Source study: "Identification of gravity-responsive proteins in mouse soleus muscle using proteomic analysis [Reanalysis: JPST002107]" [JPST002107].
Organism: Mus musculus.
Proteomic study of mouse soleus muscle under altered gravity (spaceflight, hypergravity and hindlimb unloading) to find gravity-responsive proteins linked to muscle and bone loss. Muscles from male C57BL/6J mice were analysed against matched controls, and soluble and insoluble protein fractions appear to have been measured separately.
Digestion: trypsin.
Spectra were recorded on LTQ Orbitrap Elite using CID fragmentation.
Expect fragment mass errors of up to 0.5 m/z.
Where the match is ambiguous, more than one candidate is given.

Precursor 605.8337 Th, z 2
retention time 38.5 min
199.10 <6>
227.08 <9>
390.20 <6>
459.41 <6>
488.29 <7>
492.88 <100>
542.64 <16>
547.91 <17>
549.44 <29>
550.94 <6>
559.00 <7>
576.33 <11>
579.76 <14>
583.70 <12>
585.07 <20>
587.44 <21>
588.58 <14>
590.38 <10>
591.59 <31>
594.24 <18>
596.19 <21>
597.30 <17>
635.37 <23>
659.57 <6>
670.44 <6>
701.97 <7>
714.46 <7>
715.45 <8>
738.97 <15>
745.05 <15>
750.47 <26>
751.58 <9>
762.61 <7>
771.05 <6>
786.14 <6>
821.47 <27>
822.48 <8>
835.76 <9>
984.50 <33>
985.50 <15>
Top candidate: ILYADFK(cam)QR
How sure: 0.70
Precursor neutral mass: 1209.653 Da
Matched peaks:
199.10 a2
227.08 b2
390.20 b3
488.29 y3
492.88 y7^2
549.44 y8^2
576.33 b5
635.37 y4
750.47 y5
751.58 y5 M+1
821.47 y6
822.48 y6 M+1
984.50 y7
985.50 y7 M+1